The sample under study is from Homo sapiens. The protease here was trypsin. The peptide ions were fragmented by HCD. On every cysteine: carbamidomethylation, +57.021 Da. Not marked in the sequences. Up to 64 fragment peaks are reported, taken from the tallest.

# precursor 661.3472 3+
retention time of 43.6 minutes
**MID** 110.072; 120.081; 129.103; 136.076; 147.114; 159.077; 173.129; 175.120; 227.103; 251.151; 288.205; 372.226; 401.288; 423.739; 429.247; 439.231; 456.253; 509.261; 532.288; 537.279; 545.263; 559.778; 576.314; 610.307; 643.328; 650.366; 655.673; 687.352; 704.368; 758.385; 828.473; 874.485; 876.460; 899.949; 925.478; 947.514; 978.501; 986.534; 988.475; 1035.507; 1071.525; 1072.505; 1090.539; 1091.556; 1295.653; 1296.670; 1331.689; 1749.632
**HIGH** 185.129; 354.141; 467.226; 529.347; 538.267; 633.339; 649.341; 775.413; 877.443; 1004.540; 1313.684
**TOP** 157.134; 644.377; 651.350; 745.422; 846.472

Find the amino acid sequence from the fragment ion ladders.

For the precursor at m/z 661.3472 in charge state 3+, the neutral mass is 1981.020 Da.

Reading the y ions from the C-terminus, with water plus a proton (19.018) as the start:
y1 175.120: +156.102 = R
y2 288.205: +113.085 = L/I
y3 401.288: +113.083 = L/I
y4 529.347: +128.059 = Q
y5 644.377: +115.030 = D
y6 745.422: +101.045 = T
y7 846.472: +101.050 = T
y8 947.514: +101.042 = T
y9 1004.540: +57.026 = G
y? 1331.689: +327.149 = a gap that this step does not resolve
Last y ion to MH+: 650.34 = a gap that this step does not resolve

Start at 1.007 (a proton) and follow the b series from the N-terminus:
b2 185.129: +184.122 = perhaps A + L/I (order unknown)
b? 538.267: +353.138 = a gap that this step does not resolve
b? 651.350: +113.083 = L/I
b? 877.443: +226.093 = perhaps E + P (order unknown)
b? 978.501: +101.058 = T
b? 1035.507: +57.006 = G

That gives <gap 184.122><gap 353.138>L<gap 226.093>TGTTTDQLLR; these steps do not settle the rest. Read L as L or I.

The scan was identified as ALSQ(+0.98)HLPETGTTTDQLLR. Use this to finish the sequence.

184.122 = AL (calculated 184.121)
353.138 = SQ(+0.98)H (calculated 353.134)
226.093 = PE (calculated 226.095)
Calculated mass 1981.012 Da; observed 1981.020 Da.

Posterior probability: 99%
Labelled peaks: 175.120 (y1), 288.205 (y2), 401.288 (y3), 529.347 (y4), 644.377 (y5), 745.422 (y6), 846.472 (y7), 423.739 (y7^2), 947.514 (y8), 1004.540 (y9), 1331.689 (y12), 185.129 (b2), 538.267 (b5), 651.350 (b6), 877.443 (b8), 439.231 (b8^2), 978.501 (b9), 1035.507 (b10), 828.473 (y7-H2O), 986.534 (y9-H2O), 1313.684 (y12-H2O), 633.339 (b6-H2O), 509.261 (b10-H2O^2), 559.778 (b11-H2O^2), 610.307 (b12-H2O^2), 157.134 (a2), 655.673 (prec-NH3^3), 159.077 (internal-TG), 227.103 (internal-PE), 251.151 (internal-HL), 354.141 (internal-SQ(+0.98)H), 467.226 (internal-LSQ(+0.98)H), 110.072 (immonium H)